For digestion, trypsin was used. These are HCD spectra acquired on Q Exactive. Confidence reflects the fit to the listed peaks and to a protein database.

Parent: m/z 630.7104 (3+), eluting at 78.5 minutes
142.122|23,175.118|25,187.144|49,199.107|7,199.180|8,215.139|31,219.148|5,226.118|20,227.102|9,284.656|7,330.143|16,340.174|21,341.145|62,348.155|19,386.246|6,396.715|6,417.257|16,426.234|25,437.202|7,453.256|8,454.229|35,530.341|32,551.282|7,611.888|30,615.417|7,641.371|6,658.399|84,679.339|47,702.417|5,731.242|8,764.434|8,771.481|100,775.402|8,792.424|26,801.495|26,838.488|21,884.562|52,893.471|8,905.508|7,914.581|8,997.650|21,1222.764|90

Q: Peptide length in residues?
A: 15 residues in total.

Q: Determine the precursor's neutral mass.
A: 1889.109 Da, calculated as (m/z − 1.00728) × 3.

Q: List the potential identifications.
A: ITPENLPQILLQLK[GG]R
Probability correct: 0.99
Alternative assignments: none in contention

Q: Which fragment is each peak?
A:
  771.481 y5+
  1222.764 y9+
  658.399 y4+
  341.145 PEN internal
  884.562 y6+
  187.144 a2+
  679.339 PENLPQ internal
  454.229 PENL internal
  530.341 y3+
  215.139 b2+
  611.888 y9++
  175.118 y1+
  838.488 y13++
  997.650 y7+
  226.118 PQ internal
  417.257 y2+
  227.102 PE internal
  893.471 b8+
  199.107 TP internal
  551.282 PENLP internal
  386.246 y5++
  641.371 y4-NH3+

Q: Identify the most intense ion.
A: At m/z 771.481 the ion is y5+, which denotes the last 5 residues (LQLKR), charge 1+.